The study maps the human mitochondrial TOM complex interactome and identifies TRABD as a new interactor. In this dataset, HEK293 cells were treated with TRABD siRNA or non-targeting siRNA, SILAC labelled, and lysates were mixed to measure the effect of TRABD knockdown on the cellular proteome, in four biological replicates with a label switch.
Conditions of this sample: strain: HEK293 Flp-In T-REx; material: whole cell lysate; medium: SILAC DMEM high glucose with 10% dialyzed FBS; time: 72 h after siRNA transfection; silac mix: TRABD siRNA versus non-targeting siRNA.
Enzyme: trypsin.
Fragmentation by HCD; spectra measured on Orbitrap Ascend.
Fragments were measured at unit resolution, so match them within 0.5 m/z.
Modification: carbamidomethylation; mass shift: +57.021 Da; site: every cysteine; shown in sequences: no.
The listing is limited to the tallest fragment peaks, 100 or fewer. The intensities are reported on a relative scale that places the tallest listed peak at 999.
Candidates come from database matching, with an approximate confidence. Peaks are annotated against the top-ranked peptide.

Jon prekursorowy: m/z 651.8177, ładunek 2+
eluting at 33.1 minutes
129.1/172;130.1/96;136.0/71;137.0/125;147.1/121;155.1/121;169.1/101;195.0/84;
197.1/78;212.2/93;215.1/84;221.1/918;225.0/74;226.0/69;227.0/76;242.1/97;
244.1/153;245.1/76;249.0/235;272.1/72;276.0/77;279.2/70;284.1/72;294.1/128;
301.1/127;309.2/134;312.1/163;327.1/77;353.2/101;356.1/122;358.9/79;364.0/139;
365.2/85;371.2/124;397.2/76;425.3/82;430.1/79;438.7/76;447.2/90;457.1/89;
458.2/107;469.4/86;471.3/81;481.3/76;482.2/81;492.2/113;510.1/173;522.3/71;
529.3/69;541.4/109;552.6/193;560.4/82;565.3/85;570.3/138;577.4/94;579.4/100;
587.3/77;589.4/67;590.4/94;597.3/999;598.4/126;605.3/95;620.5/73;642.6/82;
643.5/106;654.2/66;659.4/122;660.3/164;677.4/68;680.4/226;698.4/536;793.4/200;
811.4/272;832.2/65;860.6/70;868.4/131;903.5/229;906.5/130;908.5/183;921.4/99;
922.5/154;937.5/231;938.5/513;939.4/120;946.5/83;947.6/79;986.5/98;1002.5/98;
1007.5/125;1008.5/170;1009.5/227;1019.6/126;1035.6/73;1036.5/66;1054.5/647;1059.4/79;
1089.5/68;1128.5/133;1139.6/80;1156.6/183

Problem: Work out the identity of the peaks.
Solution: 155.1 (y1 +K(+8.01)), 242.1 (y2 +S), 371.2 (y3 +E), 597.3 (y5 +PE), 698.4 (y6 +T), 811.4 (y7 +L), 939.4 (y8 +Q), 1054.5 (y9 +D), 249.0 (b2 +TF), 364.0 (b3 +D), 492.2 (b4 +Q), 605.3 (b5 +L), 225.0 (y2-NH3), 353.2 (y3-H2O), 793.4 (y7-H2O), 397.2 (y7-H2O^2), 921.4 (y8-H2O), 922.5 (y8-NH3), 587.3 (b5-H2O), 221.1 (a2), 598.4 (y5 M+1)

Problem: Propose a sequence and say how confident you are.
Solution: TFDQLTPEESK(+8.01), very strong

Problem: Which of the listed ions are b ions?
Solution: b2, b3, b4 and b5.

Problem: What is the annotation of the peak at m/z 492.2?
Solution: That peak, m/z 492.2, is b4: the first 4 residues (TFDQ), charge 1+.

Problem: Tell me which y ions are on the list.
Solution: y1, y2, y3, y5, y6, y7, y8 and y9.